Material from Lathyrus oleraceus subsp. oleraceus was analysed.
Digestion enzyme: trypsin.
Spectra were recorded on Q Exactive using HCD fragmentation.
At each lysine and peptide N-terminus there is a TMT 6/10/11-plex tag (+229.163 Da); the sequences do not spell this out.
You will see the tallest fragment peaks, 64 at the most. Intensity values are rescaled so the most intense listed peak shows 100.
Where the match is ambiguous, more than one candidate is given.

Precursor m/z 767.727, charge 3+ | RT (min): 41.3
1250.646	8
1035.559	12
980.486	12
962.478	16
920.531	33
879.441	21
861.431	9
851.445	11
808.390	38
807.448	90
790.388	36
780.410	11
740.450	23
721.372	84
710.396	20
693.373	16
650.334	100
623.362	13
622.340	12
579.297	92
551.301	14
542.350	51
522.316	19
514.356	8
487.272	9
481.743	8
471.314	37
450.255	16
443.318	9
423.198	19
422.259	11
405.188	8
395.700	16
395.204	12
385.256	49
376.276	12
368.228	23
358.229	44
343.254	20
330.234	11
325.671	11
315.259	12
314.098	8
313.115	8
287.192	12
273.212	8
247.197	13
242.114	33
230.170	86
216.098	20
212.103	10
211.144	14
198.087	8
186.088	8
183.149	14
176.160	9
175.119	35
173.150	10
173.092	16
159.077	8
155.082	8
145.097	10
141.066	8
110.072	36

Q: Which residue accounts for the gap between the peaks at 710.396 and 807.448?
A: The observed gap, 97.052, agrees with the residue mass of proline (P), 97.053.

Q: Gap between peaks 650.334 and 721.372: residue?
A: Subtraction gives 71.038, which matches the residue mass of alanine (A) (71.037).

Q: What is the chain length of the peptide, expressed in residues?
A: Residues: 20.

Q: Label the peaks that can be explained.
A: {"175.12": "y(1)", "385.26": "y(3)", "522.32": "y(4)", "623.36": "y(5)", "710.40": "y(6)", "807.45": "y(7)", "920.53": "y(8)", "1035.56": "y(9)", "1250.65": "y(11)", "287.19": "b(1)", "450.26": "b(2)", "579.30": "b(3)", "650.33": "b(4)", "721.37": "b(5)", "879.44": "b(7)", "980.49": "b(8)", "368.23": "y(3)-NH3", "693.37": "y(6)-NH3", "790.39": "b(6)-H2O", "861.43": "b(7)-H2O", "962.48": "b(8)-H2O", "422.26": "a(2)", "551.30": "a(3)", "622.34": "a(4)", "851.45": "a(7)", "141.07": "internal AS-H2O", "145.10": "internal AT-CO", "155.08": "internal AT-H2O", "159.08": "internal AS", "173.09": "internal AT", "183.15": "internal LP-CO", "186.09": "internal AN", "198.09": "internal NT-H2O", "211.14": "internal LP", "216.10": "internal NT", "423.20": "internal PSTH", "110.07": "imm H", "230.17": "tag ion"}

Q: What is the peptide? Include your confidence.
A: GYEAASATANTDLPSTHPIR
ID confidence: secure, 99%
Alternative assignments: n/a